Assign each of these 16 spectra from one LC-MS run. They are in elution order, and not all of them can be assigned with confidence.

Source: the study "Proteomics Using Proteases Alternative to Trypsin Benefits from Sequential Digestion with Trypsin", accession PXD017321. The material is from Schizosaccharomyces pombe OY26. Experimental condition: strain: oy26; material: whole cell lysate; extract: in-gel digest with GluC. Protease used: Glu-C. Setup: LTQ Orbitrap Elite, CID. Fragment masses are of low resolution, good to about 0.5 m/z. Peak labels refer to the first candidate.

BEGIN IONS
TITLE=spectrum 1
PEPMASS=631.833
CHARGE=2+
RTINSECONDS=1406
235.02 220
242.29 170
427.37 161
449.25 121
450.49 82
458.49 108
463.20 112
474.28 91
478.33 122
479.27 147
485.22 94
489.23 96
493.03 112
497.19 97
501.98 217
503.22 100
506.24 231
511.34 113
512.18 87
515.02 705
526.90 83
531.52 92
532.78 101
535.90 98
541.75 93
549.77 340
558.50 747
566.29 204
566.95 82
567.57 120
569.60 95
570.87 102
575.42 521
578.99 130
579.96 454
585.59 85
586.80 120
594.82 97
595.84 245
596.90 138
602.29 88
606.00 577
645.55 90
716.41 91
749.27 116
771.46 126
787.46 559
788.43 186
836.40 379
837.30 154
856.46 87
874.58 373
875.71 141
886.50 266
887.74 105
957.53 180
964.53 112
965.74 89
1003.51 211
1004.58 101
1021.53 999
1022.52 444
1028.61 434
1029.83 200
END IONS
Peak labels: 235.02 is y2, 749.27 is y7, 836.40 is y8, 964.53 is y9, 1021.53 is y10, 511.34 is y10²⁺, 575.42 is y11²⁺, 242.29 is b2, 427.37 is b4, 771.46 is b7, 886.50 is b8, 957.53 is b9, 1028.61 is b10, 515.02 is b10²⁺, 558.50 is b11²⁺, 1003.51 is y10-H2O, 837.30 is y8 M+1, 1004.58 is y10-H2O M+1, 1022.52 is y10 M+1
Top hit: LKGKSKEDAASE
Confidence: 99%

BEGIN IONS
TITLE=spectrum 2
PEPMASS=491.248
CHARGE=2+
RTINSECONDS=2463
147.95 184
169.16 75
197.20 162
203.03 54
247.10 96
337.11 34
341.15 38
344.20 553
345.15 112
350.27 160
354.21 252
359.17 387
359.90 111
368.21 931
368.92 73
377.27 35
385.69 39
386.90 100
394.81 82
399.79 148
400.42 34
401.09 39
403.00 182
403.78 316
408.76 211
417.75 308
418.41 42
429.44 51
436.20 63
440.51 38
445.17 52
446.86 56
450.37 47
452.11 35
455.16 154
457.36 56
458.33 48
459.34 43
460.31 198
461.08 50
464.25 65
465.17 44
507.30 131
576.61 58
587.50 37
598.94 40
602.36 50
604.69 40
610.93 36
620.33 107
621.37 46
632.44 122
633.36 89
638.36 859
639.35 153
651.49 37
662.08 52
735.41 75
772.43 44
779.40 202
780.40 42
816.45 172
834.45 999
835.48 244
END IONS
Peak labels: 147.95 is y1, 247.10 is y2, 344.20 is y3, 507.30 is y4, 779.40 is y7, 203.03 is b2, 638.36 is b6, 735.41 is b7, 368.21 is b7²⁺, 834.45 is b8, 417.75 is b8²⁺, 620.33 is b6-H2O, 816.45 is b8-H2O, 639.35 is b6 M+1, 780.40 is y7 M+1, 835.48 is b8 M+1
Top hit: TTKGSYPVE
Confidence: 99%

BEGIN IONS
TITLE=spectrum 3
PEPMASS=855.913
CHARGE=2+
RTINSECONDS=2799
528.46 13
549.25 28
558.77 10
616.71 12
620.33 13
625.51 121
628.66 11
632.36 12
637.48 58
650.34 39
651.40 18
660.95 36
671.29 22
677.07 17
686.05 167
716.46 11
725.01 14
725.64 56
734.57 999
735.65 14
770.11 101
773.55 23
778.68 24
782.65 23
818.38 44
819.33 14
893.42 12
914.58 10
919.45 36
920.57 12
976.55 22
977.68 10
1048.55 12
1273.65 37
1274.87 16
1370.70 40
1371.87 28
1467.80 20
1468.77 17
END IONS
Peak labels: 620.33 is y6, 818.38 is y8, 919.45 is y9, 1273.65 is y12, 637.48 is y12²⁺, 1370.70 is y13, 686.05 is y13²⁺, 1467.80 is y14, 734.57 is y14²⁺, 770.11 is y15²⁺, 782.65 is b16²⁺, 819.33 is y8 M+1, 920.57 is y9 M+1, 1371.87 is y13 M+1, 1468.77 is y14 M+1
Top hit: TAAPPPQETPTKSADAE
Confidence: 99%

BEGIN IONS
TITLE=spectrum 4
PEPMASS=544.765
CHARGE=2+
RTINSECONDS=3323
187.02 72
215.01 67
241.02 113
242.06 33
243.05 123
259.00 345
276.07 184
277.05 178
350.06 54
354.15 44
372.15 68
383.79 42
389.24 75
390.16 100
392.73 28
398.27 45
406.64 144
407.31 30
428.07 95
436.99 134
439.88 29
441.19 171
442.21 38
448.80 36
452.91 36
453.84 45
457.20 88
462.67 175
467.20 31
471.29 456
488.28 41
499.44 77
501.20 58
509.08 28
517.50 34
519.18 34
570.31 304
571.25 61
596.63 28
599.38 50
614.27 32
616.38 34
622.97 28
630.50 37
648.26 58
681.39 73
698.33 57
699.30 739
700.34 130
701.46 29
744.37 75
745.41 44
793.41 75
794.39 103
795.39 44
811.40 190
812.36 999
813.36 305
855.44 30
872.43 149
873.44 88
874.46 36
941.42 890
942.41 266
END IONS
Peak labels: 277.05 is y2, 390.16 is y3, 519.18 is y4, 648.26 is y5, 441.19 is b4, 570.31 is b5, 699.30 is b6, 812.36 is b7, 406.64 is b7²⁺, 941.42 is b8, 471.29 is b8²⁺, 259.00 is y2-H2O, 372.15 is y3-H2O, 501.20 is y4-H2O, 794.39 is b7-H2O, 442.21 is b4 M+1, 571.25 is b5 M+1, 700.34 is b6 M+1, 813.36 is b7 M+1, 942.41 is b8 M+1
Top hit: RGNIEELEE
Confidence: 99%

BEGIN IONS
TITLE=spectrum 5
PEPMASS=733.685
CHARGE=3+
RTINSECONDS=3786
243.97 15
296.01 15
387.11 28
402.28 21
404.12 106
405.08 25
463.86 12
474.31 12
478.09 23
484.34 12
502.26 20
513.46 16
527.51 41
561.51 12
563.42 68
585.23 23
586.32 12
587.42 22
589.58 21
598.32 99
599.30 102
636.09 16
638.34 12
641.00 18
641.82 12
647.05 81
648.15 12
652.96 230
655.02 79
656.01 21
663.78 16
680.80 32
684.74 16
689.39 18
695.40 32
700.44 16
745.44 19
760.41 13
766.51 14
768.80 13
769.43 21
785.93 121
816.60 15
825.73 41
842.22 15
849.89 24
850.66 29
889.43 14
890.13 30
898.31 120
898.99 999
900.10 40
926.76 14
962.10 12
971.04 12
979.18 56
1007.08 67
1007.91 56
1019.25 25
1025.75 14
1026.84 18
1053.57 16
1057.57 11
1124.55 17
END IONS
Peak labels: 402.28 is y4, 695.40 is y7, 898.31 is y17²⁺, 652.96 is y18³⁺, 1007.08 is y19²⁺, 404.12 is b3, 598.32 is y11-H2O²⁺, 599.30 is y17³⁺ or y11-NH3²⁺, 405.08 is b3 M+1
Top hit: WGC[+57.0215]PEDPSGRYQAGHVAALK
Confidence: 99%

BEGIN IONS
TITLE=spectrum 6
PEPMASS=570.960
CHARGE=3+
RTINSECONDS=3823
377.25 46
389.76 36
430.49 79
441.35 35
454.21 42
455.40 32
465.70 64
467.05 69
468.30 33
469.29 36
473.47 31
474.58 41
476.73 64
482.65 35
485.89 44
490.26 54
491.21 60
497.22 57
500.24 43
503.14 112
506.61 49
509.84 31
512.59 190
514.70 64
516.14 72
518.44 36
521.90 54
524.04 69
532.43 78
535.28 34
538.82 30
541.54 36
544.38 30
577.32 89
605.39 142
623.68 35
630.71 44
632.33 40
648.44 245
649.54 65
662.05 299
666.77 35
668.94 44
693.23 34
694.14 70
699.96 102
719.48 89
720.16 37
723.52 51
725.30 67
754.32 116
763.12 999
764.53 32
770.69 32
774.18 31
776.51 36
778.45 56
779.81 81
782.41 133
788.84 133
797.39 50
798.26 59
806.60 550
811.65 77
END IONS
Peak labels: 377.25 is y3, 490.26 is y4, 577.32 is y5, 648.44 is y6, 776.51 is y7, 605.39 is y10²⁺, 662.05 is y11²⁺, 719.48 is y12²⁺, 763.12 is y13²⁺, 806.60 is y14²⁺, 782.41 is b14²⁺, 649.54 is y6 M+1
Top hit: VSSDIRNYQASLTKE
Confidence: 99%

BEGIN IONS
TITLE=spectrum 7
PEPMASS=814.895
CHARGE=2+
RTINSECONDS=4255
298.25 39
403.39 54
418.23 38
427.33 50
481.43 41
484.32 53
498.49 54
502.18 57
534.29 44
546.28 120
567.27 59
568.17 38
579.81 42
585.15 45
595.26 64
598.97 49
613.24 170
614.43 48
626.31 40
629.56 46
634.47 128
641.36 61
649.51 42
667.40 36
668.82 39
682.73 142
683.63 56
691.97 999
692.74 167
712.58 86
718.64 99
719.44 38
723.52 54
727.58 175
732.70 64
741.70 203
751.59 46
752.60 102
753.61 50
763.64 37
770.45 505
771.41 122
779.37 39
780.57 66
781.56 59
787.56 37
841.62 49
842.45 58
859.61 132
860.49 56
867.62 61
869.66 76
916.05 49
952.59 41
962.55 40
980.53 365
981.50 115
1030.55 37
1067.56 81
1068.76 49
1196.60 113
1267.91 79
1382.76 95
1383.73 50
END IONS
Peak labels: 859.61 is y8, 481.43 is b4, 641.36 is b5, 770.45 is b6, 867.62 is b7, 980.53 is b8, 1067.56 is b9, 1196.60 is b10, 634.47 is b11²⁺, 1382.76 is b12, 691.97 is b12²⁺, 741.70 is b13²⁺, 962.55 is b8-H2O, 613.24 is a5, 952.59 is a8, 771.41 is b6 M+1, 860.49 is y8 M+1, 981.50 is b8 M+1, 1068.76 is b9 M+1, 1383.73 is b12 M+1
Top hit: [-17.0265]-QLKKC[+57.0215]EPLSEADVE
Confidence: 99%

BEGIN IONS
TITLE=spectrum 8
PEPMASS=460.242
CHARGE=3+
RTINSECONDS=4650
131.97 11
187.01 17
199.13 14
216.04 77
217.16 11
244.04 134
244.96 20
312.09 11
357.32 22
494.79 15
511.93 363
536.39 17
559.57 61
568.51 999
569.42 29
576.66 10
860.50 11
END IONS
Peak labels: 536.39 is y4, 511.93 is y8²⁺, 568.51 is y9²⁺, 244.04 is b2, 357.32 is b3, 559.57 is y9-H2O²⁺, 216.04 is a2
Top hit: GWLSRDQFLKE
Confidence: 90%

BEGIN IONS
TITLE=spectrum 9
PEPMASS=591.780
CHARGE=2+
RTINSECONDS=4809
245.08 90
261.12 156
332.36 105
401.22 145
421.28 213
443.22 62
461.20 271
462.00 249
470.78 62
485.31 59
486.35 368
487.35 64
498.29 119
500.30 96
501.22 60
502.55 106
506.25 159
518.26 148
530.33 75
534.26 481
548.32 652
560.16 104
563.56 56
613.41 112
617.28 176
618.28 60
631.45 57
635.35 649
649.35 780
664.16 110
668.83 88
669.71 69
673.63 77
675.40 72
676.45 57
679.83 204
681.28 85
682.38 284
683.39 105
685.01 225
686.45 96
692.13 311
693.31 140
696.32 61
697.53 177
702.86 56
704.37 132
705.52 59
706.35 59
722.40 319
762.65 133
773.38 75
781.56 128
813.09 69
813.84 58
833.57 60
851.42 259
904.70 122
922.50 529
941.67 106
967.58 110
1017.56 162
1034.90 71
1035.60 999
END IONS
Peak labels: 261.12 is y2, 332.36 is y3, 461.20 is y4, 548.32 is y5, 649.35 is y6, 421.28 is b3, 534.26 is b4, 635.35 is b5, 722.40 is b6, 851.42 is b7, 922.50 is b8, 1035.60 is b9, 443.22 is y4-H2O, 530.33 is y5-H2O, 631.45 is y6-H2O, 617.28 is b5-H2O, 704.37 is b6-H2O, 1017.56 is b9-H2O, 506.25 is a4, 705.52 is b6-H2O M+1
Top hit: YEQITSEALE
Confidence: 99%

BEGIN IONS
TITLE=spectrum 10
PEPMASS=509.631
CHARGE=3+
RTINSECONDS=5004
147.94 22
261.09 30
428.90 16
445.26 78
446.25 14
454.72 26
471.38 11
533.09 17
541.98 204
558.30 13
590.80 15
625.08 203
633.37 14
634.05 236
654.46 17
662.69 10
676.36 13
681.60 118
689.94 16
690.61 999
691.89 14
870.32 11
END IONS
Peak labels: 147.94 is y1, 261.09 is y2, 445.26 is y4, 541.98 is b10²⁺, 634.05 is b12²⁺, 690.61 is b13²⁺, 625.08 is b12-H2O²⁺, 681.60 is b13-H2O²⁺, 454.72 is b13-H2O³⁺, 446.25 is y4 M+1
Top hit: KKVSAVQDILPSLE
Confidence: 90%

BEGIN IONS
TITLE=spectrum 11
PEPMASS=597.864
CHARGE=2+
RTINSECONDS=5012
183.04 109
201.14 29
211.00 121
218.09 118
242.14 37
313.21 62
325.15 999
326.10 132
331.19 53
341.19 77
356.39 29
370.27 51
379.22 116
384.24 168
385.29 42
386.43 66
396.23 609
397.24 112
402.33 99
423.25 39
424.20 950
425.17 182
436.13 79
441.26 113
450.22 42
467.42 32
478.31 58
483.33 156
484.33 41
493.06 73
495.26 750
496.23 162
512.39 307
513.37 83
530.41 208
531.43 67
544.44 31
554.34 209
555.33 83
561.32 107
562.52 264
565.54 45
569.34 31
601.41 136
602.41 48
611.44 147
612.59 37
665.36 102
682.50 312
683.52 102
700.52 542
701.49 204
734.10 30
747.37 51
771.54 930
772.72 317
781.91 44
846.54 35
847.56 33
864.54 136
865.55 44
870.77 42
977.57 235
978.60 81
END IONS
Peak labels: 218.09 is y2, 331.19 is y3, 402.33 is y4, 530.41 is y5, 601.41 is y6, 700.52 is y7, 771.54 is y8, 386.43 is y8²⁺, 211.00 is b2, 325.15 is b3, 424.20 is b4, 495.26 is b5, 665.36 is b7, 864.54 is b9, 977.57 is b10, 201.14 is y2-NH3, 313.21 is y3-H2O, 384.24 is y4-H2O, 512.39 is y5-H2O, 478.31 is b5-NH3, 846.54 is b9-H2O, 183.04 is a2, 396.23 is a4, 425.17 is b4 M+1, 496.23 is b5 M+1, 531.43 is y5 M+1, 602.41 is y6 M+1, 701.49 is y7 M+1, 772.72 is y8 M+1, 865.55 is b9 M+1, 978.60 is b10 M+1
Top hit: [-17.0265]-QVNVAVAKALKA
Confidence: 99%

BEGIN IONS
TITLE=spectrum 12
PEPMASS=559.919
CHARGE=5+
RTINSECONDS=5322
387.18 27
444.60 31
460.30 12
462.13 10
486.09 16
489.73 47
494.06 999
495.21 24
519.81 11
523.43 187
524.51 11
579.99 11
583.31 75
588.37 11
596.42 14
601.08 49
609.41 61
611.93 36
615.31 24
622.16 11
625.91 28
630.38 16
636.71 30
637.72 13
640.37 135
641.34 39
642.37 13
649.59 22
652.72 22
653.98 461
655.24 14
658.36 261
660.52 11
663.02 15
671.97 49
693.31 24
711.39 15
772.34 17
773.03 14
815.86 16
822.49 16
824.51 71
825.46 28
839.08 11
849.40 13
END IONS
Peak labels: 658.36 is y17³⁺, 824.51 is b8, 825.46 is b8 M+1
Top hit: IAPAKDLDPKIRQALYDDAIKIAKE
Confidence: 90%

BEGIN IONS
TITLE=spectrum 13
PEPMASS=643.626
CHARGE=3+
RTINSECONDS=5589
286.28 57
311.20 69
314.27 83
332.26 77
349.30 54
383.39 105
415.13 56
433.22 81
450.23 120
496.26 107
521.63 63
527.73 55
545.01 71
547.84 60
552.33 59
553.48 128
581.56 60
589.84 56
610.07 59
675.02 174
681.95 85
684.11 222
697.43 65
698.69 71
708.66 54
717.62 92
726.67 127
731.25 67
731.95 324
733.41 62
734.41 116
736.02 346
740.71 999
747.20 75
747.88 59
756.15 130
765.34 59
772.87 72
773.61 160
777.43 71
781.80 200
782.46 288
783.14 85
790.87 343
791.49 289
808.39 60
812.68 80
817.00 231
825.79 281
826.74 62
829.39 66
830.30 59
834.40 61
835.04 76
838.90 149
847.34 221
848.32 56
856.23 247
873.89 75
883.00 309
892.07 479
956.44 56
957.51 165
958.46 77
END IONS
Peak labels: 349.30 is y3, 450.23 is y4, 734.41 is y7, 756.15 is y13²⁺, 812.68 is y14²⁺, 856.23 is y15²⁺, 684.11 is b12²⁺, 740.71 is b13²⁺, 790.87 is b14²⁺, 834.40 is b15²⁺, 433.22 is y4-NH3, 675.02 is b12-H2O²⁺
Top hit: AFSLFDRDQDGNITSNE
Confidence: 99%

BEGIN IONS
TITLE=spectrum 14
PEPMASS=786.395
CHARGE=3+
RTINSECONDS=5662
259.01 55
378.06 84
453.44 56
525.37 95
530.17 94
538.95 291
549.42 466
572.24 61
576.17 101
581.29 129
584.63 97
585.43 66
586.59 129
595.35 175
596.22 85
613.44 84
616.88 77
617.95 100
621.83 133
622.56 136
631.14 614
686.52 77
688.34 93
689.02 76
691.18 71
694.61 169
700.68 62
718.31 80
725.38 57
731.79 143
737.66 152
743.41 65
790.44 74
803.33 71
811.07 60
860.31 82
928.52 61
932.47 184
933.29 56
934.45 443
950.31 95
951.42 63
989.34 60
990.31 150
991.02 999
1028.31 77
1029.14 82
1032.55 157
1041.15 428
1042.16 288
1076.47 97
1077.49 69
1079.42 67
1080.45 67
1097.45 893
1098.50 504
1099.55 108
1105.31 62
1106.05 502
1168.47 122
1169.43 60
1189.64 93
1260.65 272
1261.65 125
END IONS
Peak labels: 378.06 is y3, 725.38 is y6, 1097.45 is y9, 549.42 is y9²⁺, 1168.47 is y10, 584.63 is y10²⁺, 576.17 is b5, 691.18 is b6, 790.44 is b7, 1076.47 is b10, 538.95 is b10²⁺, 1189.64 is b11, 595.35 is b11²⁺, 1260.65 is b12, 631.14 is b12²⁺, 934.45 is b17²⁺, 990.31 is b18²⁺, 1041.15 is b19²⁺, 694.61 is b19³⁺, 1106.05 is b20²⁺, 737.66 is b20³⁺, 259.01 is y2-H2O, 1079.42 is y9-H2O, 621.83 is b12-H2O²⁺, 860.31 is b16²⁺ or b8-NH3, 1077.49 is b10 M+1, 1098.50 is y9 M+1, 1169.43 is y10 M+1, 1261.65 is b12 M+1
Top hit: SFVNKDVSQALAPFKSM[+15.9949]ITEE
Confidence: 99%

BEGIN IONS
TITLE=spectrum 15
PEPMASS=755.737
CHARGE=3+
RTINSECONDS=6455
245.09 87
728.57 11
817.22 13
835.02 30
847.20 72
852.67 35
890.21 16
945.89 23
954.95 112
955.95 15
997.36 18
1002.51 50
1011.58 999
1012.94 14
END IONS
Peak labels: 245.09 is y2, 954.95 is y18²⁺ or b19²⁺
Top hit: AIDGKLGSLLHLTSEGVSELPE
Confidence: 60%

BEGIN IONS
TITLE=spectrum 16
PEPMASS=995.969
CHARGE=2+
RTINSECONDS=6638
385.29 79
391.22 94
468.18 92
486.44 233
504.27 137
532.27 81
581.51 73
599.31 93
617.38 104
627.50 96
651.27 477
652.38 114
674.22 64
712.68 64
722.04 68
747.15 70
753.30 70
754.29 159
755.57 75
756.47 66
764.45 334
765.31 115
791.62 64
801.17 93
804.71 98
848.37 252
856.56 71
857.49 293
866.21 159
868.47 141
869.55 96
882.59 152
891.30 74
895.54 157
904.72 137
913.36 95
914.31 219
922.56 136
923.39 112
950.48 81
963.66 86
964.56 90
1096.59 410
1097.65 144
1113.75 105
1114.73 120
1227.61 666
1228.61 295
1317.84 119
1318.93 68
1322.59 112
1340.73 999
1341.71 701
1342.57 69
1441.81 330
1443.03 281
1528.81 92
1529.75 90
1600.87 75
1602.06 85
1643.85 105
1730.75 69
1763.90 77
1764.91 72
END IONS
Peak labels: 651.27 is y6, 764.45 is y7, 895.54 is y8, 1600.87 is y14, 801.17 is y14²⁺, 1763.90 is y15, 882.59 is y15²⁺, 391.22 is b3, 868.47 is b7, 1096.59 is b9, 1227.61 is b10, 1340.73 is b11, 1441.81 is b12, 1528.81 is b13, 1643.85 is b14, 1730.75 is b15, 866.21 is b15²⁺, 922.56 is b16²⁺, 532.27 is y5-H2O, 964.56 is b8-NH3, 652.38 is y6 M+1, 765.31 is y7 M+1, 869.55 is b7 M+1, 1097.65 is b9 M+1, 1228.61 is b10 M+1, 1341.71 is b11 M+1, 1529.75 is b13 M+1, 1602.06 is y14 M+1, 1764.91 is y15 M+1
Top hit: NIYFSKDIDMLTSDSLE
Confidence: 99%